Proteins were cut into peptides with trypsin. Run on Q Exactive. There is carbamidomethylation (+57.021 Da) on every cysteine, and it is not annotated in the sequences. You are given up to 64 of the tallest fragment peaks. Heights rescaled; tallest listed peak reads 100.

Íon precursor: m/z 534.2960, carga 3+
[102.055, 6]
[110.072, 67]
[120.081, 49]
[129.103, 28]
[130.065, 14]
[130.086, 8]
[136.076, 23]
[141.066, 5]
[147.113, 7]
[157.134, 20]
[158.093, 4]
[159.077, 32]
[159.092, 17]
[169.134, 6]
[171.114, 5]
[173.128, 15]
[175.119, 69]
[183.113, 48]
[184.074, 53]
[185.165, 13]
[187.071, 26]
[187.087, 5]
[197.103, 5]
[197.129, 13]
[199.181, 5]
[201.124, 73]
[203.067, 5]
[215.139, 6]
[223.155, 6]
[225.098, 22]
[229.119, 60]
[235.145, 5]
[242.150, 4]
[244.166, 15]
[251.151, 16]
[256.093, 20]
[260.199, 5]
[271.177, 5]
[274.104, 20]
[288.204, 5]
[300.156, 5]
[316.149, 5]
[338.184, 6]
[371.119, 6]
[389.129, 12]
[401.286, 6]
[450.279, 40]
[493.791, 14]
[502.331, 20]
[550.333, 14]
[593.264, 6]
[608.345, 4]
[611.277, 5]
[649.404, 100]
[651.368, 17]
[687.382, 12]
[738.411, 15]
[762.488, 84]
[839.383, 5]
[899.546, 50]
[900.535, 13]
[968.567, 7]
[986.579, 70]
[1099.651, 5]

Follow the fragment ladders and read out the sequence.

The precursor is at m/z 534.2960, its charge is 3+, and its neutral mass is 1599.866 Da.

y ladder from the C-terminus, baseline water + proton = 19.018:
y1 175.119: +156.101 = R
y2 288.204: +113.085 = L/I
y3 401.286: +113.082 = L/I
y4 502.331: +101.045 = T
y5 649.404: +147.073 = F
y6 762.488: +113.084 = L/I
y7 899.546: +137.058 = H
y8 986.579: +87.033 = S
y9 1099.651: +113.072 = L/I
Step from the final y ion to the whole peptide (MH+): 501.22 = a stretch that the mass alone does not identify

b series, read from the N-terminus, beginning at a proton (1.007):
b2 229.119: +228.112 = perhaps D + L/I, or E + V, or M + P (order unknown)
b3 300.156: +71.037 = A
b 839.383: +539.227 = a stretch that the mass alone does not identify

Between the cleavages of b 300.156 and y 1099.651, by the precursor mass: 202.07 = perhaps A + M, or D + S (order unknown)

Together the steps give [228.112 Da]A[202.07 Da]LSHLFTLLR, with each open stretch written as its mass. Leu and Ile weigh the same, so both are written L.

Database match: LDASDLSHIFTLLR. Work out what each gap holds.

Gap 228.112 -> LD (228.111)
Gap 202.07 -> SD (202.059)
The peptide's calculated mass is 1599.862 Da.

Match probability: 99%
Fragment ions:
649.404 y5
762.488 y6
201.124 a2
986.579 y8
175.119 y1
110.072 Imm-H
229.119 b2
899.546 y7
120.081 Imm-F
450.279 y7(2+)
159.077 int. AS
187.071 int. DA
225.098 int. SH
256.093 int. DAS-H2O
502.331 y4
274.104 int. DAS
651.368 y11(2+)
251.151 int. HI
493.791 y8(2+)
550.333 y9(2+)
197.129 int. TL-H2O
389.129 int. DASD
968.567 y8-H2O
223.155 int. HI-CO
338.184 int. LSH
215.139 int. TL
401.286 y3
271.177 y2-NH3
197.103 int. SH-CO
141.066 int. AS-H2O
203.067 int. SD
1099.651 y9
839.383 b8
288.204 y2
316.149 int. SDL
300.156 b3
158.093 y1-NH3